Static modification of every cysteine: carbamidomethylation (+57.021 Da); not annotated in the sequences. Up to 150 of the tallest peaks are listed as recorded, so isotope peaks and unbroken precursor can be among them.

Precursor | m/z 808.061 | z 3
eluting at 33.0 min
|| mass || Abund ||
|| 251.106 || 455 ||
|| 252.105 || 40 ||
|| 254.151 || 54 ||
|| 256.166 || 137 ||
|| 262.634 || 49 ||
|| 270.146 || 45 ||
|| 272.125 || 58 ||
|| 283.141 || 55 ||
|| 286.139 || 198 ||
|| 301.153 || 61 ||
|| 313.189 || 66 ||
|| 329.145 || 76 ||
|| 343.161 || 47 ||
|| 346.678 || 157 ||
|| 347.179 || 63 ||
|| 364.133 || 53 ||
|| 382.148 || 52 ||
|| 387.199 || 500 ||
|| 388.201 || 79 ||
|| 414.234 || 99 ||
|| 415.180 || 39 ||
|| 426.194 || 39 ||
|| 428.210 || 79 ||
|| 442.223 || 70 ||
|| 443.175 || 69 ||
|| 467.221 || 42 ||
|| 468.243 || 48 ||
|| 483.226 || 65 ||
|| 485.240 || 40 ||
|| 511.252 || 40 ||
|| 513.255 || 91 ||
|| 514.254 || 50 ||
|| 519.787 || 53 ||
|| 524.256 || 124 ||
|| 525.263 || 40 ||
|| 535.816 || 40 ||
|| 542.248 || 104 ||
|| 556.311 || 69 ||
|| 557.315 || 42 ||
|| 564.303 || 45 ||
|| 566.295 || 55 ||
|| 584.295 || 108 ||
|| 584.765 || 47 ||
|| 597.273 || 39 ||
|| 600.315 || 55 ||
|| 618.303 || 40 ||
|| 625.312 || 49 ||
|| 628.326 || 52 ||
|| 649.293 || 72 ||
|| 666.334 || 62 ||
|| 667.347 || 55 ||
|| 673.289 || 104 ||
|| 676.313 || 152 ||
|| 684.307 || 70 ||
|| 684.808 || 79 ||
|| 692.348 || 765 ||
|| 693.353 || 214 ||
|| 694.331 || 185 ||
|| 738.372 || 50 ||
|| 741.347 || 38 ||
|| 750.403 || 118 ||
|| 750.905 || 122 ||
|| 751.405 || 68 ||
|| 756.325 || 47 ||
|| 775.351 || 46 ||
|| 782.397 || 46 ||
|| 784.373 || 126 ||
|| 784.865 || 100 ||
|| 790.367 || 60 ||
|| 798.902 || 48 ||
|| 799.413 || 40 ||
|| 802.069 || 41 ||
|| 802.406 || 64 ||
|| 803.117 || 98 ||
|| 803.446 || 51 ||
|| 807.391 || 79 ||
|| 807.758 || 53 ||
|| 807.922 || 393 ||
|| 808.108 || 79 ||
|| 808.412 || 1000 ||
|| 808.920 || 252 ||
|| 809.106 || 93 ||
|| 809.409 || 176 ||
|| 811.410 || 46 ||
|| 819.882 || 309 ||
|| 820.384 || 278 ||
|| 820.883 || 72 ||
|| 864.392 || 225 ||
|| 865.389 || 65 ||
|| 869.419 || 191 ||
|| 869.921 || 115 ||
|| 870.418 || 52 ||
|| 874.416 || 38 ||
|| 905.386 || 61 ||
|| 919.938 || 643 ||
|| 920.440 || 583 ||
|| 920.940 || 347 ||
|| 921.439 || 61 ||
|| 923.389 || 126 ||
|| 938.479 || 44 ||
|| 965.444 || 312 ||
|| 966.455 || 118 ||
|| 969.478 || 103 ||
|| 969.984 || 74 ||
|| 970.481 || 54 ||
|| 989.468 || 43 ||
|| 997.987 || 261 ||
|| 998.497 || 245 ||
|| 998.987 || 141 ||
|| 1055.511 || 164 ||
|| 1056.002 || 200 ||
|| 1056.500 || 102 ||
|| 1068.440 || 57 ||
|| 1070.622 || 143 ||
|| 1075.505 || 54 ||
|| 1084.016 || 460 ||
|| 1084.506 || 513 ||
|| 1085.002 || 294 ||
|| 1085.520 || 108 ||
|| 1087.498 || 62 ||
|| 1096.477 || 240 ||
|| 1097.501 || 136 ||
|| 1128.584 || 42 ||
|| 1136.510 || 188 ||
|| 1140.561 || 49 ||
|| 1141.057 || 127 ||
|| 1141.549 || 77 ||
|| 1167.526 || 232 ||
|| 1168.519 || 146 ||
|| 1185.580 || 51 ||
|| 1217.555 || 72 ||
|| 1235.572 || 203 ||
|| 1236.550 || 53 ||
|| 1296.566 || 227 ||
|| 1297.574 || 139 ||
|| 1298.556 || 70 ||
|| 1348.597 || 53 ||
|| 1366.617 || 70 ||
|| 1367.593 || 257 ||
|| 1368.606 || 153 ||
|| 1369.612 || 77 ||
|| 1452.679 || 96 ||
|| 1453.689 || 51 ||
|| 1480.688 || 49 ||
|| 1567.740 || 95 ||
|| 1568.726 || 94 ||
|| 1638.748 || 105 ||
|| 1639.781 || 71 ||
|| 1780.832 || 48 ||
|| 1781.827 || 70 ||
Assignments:
387.199	y3
524.256	y4
262.634	y4++
692.348	y6
346.678	y6++
864.392	y8
965.444	y9
483.226	y9++
1096.477	y10
1167.526	y11
1296.566	y12
1367.593	y13
684.307	y13++
1480.688	y14
1567.740	y15
784.373	y15++
1638.748	y16
819.882	y16++
869.419	y17++
919.938	y18++
969.478	y19++
997.987	y20++
1055.511	y21++
1084.016	y22++
1140.561	y23++
256.166	b3
313.189	b4
428.210	b5
485.240	b6
584.295	b7
775.351	y15-H2O++
989.468	y20-NH3++
1075.505	y22-NH3++
467.221	b6-H2O
566.295	b7-H2O
667.347	b8-H2O
556.311	a7
802.069	precursor-H2O+++
272.125	internal-DGV
286.139	internal-LGD
329.145	internal-GDGV
343.161	internal-LGDG
347.179	y6++ iso1
388.201	y3 iso1
525.263	y4 iso1
557.315	a7 iso1
684.808	y13++ iso1
693.353	y6 iso1
802.406	precursor-H2O+++ iso1
820.384	y16++ iso1
820.883	y16++ iso2
865.389	y8 iso1
869.921	y17++ iso1
870.418	y17++ iso2
920.440	y18++ iso1
920.940	y18++ iso2
921.439	y18++ iso3
966.455	y9 iso1
969.984	y19++ iso1
970.481	y19++ iso2
998.497	y20++ iso1
1141.057	y23++ iso1
1168.519	y11 iso1
1297.574	y12 iso1
1368.606	y13 iso1
1369.612	y13 iso2
Sequence: AALGDGVTVASLAEAMTGDPAHPDR
ID confidence: firm, 99%
Mods: none
Elemental formula: C101H164N30O37S
Matched intensity: 54%
Backbone bonds with an ion: 19 of 24
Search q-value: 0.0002
Neutral mass: 2421.161 Da
Peptide ends: one end was not made by the enzyme
Order not fixed by the main ion series: G18-D19, P20-A21, P23-R25

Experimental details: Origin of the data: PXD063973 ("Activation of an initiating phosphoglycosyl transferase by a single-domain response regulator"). The sample was prepared from Myxococcus xanthus DK 1622. Proteins were proteolysed with trypsin. MS/MS on Orbitrap Exploris 480, fragmentation by HCD.